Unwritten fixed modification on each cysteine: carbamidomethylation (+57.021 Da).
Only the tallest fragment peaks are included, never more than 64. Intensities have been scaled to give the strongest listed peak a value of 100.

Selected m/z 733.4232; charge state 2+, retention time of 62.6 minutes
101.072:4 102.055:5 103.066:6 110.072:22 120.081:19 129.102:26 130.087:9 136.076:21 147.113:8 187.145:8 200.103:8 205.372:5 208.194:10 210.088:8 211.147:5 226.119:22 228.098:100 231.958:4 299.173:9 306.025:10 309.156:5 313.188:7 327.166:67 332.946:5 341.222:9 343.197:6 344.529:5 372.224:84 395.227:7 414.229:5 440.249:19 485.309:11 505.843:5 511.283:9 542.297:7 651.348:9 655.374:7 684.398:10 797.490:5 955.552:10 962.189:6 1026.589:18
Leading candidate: [+42.0106]-ANVIASALAQIPQK [good, 85%]
Error: +1.2 ppm
Explained intensity: 73%
Bonds covered: 9 of 13
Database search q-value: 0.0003
Source protein: UDP-glucuronosyltransferase 2B7 (UGT2B7, P16662)
Location: 321-334
Organism: Homo sapiens
Order taken from the database: A1-N2, S6-A7, A9-Q10, P12-Q13
Annotation:
* 101.072 = imm(Q)
* 129.102 = y1-H2O
* 130.087 = y1-NH3
* 147.113 = y1
* 200.103 = a2
* 210.088 = b2-H2O
* 226.119 = int. PQ
* 228.098 = b2
* 299.173 = a3
* 309.156 = b3-H2O
* 313.188 = int. LAQ
* 327.166 = b3
* 343.197 = int. IASA
* 372.224 = y3
* 440.249 = b4
* 485.309 = y4
* 511.283 = b5
* 651.348 = b7-H2O
* 684.398 = y6
* 797.490 = y7
* 955.552 = y9
* 1026.589 = y10

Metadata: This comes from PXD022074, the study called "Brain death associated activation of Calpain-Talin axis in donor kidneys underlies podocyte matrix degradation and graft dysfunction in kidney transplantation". Source species: Homo sapiens. Cleaved with trypsin. MS/MS acquired on Q Exactive HF.